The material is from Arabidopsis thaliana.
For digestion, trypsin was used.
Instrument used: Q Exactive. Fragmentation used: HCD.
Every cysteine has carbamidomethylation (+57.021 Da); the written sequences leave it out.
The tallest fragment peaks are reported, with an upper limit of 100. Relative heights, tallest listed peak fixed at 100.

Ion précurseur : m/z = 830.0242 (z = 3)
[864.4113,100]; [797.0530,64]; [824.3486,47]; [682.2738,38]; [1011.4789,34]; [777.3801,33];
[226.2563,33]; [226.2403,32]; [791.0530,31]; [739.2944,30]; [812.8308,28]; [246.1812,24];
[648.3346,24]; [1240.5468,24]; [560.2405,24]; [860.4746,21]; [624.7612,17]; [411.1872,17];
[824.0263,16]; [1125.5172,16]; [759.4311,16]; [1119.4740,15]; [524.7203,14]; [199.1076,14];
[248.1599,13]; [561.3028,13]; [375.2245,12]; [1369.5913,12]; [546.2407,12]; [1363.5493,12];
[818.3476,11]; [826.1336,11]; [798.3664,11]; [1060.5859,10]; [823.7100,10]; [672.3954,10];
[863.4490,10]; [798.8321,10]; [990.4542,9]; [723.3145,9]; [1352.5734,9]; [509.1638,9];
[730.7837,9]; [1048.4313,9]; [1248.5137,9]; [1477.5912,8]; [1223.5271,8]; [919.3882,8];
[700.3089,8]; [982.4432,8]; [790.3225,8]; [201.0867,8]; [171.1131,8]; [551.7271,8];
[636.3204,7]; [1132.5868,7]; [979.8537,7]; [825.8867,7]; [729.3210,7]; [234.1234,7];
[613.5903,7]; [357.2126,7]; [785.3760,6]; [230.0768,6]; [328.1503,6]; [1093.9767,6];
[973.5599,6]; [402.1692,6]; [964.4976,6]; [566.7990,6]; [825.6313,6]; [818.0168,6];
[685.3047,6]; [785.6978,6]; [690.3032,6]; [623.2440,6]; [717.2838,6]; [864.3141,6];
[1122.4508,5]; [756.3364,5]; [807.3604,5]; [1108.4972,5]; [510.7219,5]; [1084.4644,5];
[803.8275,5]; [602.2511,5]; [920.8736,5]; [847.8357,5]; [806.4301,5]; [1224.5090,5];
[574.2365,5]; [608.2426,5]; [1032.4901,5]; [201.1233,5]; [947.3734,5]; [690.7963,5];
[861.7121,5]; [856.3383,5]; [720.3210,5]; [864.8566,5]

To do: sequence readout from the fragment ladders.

From precursor m/z 830.0242 and charge 3+, the neutral mass comes to 2487.051 Da.

Stepping through the y ions from the C-terminus, beginning from water plus a proton (19.018):
y2 246.1812: +227.1634 = possibly K + V
y3 375.2245: +129.0433 = E
y4 561.3028: +186.0783 = W
y5 648.3346: +87.0318 = S
y6 777.3801: +129.0455 = E
y7 864.4113: +87.0312 = S
y8 1011.4789: +147.0676 = F
y9 1125.5172: +114.0383 = N
y10 1240.5468: +115.0296 = D
y11 1369.5913: +129.0445 = E
Last y -> MH+ (whole peptide): 1118.47 = residues left unassigned

The b ladder begins at 1.007 (a proton) and is read from the N-terminus:
b2 199.1076: +198.1003 = possibly P + T
b3 328.1503: +129.0427 = E
b4 509.1638: +181.0135 = T(+79.97)
b(n) 919.3882: +410.2244 = residues left unassigned
b(n) 1048.4313: +129.0431 = E
b(n) 1119.4740: +71.0427 = A
b(n) 1248.5137: +129.0397 = E
b(n) 1363.5493: +115.0356 = D
b(n) 1477.5912: +114.0419 = N

Result: <gap 198.1003>ET(+79.97)<gap 410.2244>EAEDNFSESWE<gap 227.1634>, incomplete where a mass is shown.

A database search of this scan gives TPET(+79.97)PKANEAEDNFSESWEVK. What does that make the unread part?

- TP: calculated 198.100, observed 198.1003
- PKAN: calculated 410.228, observed 410.2244
- VK: calculated 227.163, observed 227.1634
Peptide mass: 2487.048 Da (calculated).

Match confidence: 0.98
Peak annotations: 246.18 is y2, 375.22 is y3, 561.30 is y4, 648.33 is y5, 777.38 is y6, 864.41 is y7, 1011.48 is y8, 1125.52 is y9, 1240.55 is y10, 1369.59 is y11, 685.30 is y11++, 990.45 is y17++, 199.11 is b2, 328.15 is b3, 509.16 is b4, 919.39 is b8, 1048.43 is b9, 524.72 is b9++, 1119.47 is b10, 560.24 is b10++, 1248.51 is b11, 624.76 is b11++, 1363.55 is b12, 682.27 is b12++, 1477.59 is b13, 739.29 is b13++, 812.83 is b14++, 856.34 is b15++, 920.87 is b16++, 357.21 is y3-H2O, 1108.50 is y9-NH3, 1223.53 is y10-NH3, 1352.57 is y11-NH3, 411.19 is b4-H3PO4, 717.28 is b6-NH3, 551.73 is b10-NH3++, 690.30 is b13-H3PO4++, 730.78 is b13-NH3++, 803.83 is b14-H2O++, 807.36 is b15-H3PO4++, 847.84 is b15-NH3++, 171.11 is a2, 824.03 is precursor-H2O+++, 824.35 is precursor-NH3+++, 201.09 is int. EA, 230.08 is int. DN